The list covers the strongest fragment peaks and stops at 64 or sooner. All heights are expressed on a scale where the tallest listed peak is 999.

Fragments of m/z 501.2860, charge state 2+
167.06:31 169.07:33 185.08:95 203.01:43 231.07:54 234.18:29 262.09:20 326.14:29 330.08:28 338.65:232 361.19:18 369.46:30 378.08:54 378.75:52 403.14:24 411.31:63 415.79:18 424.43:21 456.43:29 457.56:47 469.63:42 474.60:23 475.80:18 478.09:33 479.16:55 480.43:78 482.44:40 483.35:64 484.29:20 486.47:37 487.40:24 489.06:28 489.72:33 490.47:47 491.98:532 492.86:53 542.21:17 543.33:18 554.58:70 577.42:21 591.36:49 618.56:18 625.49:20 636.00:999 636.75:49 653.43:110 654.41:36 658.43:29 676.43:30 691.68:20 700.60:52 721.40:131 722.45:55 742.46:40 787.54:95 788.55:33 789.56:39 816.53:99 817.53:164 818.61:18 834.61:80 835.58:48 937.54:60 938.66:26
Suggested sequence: R(+10.01)LDVPPER(+10.01), probability 95%
PTMs: a heavy SILAC label on R1 and a heavy SILAC label on R8
Chemical formula: C30[13C]12H72N6[15N]8O13
Intensity explained: 21%
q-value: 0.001
Measured neutral mass: 1000.557 Da
Peak identities:
491.98	precursor-H2O 2+
817.53	b7
185.08	y1
411.31	y3
591.36	b5
789.56	a7
818.61	b7 isotope

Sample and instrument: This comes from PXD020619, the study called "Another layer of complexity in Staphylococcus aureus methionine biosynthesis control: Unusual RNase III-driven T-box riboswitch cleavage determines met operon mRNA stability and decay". The material is from Staphylococcus aureus subsp. aureus str. Newman. Protein cleavage by trypsin. Precursor fragmentation: CID. Low-resolution MS/MS; allow 0.5 m/z on fragment masses.